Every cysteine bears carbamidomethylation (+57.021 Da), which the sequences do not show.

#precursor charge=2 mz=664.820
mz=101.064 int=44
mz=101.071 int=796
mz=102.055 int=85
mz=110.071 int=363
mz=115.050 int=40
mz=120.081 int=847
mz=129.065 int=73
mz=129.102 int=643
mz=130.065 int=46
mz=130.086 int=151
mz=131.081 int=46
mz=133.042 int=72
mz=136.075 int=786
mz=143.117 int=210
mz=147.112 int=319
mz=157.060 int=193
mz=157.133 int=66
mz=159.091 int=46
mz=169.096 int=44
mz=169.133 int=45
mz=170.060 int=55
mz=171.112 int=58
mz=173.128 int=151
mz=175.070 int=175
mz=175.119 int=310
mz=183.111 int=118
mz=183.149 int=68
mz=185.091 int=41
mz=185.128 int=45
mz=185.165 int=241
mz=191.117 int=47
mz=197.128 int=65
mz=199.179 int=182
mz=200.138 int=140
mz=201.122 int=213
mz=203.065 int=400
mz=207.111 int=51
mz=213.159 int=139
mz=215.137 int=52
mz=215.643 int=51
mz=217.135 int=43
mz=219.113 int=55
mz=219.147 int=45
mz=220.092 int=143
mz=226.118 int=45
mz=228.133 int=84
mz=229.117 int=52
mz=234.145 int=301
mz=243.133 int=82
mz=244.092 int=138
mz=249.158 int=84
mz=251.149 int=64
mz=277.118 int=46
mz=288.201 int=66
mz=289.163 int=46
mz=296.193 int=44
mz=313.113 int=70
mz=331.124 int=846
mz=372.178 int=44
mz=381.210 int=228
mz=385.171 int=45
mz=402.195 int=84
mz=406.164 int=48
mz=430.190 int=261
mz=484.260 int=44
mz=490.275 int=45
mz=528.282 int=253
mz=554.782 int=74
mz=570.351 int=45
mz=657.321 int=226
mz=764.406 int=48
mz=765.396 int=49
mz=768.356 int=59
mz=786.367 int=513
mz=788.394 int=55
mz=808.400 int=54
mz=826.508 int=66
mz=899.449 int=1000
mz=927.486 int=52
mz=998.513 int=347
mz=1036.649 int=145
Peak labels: 147.11 [y1 +K], 234.15 [y2 +S], 381.21 [y3 +F], 528.28 [y4 +F], 657.32 [y5 +E], 786.37 [y6 +E], 899.45 [y7 +I], 998.51 [y8 +V], 203.07 [b2 +SD], 331.12 [b3 +Q], 430.19 [b4 +V], 129.10 [y1-H2O], 130.09 [y1-NH3], 768.36 [y6-H2O], 385.17 [y6-NH3++], 554.78 [y9-H2O++], 313.11 [b3-H2O], 175.07 [a2], 402.20 [a4], 185.17 [VI-CO internal], 200.14 [QV-CO internal], 213.16 [VI internal], 215.14 [IE-CO internal], 228.13 [QV internal], 243.13 [IE internal], 244.09 [DQ internal], 277.12 [EF internal], 372.18 [IEE internal], 101.07 [imm(Q)], 102.06 [imm(E)], 120.08 [imm(F)]
Likeliest peptide: SDQVIEEFFSK (secure)
Calculated monoisotopic mass: 1327.6296 Da
Intensity explained: 64%
Backbone bonds with an ion: 9 of 10
Organism: Nasonia vitripennis
Observed mass: 1327.625 Da

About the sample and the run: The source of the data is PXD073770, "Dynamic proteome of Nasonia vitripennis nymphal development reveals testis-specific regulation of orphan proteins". Sample from Nasonia vitripennis. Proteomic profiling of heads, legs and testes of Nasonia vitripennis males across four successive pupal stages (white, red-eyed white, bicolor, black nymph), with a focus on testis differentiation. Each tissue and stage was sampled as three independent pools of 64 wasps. Protease used: trypsin. MS used: Q Exactive HF.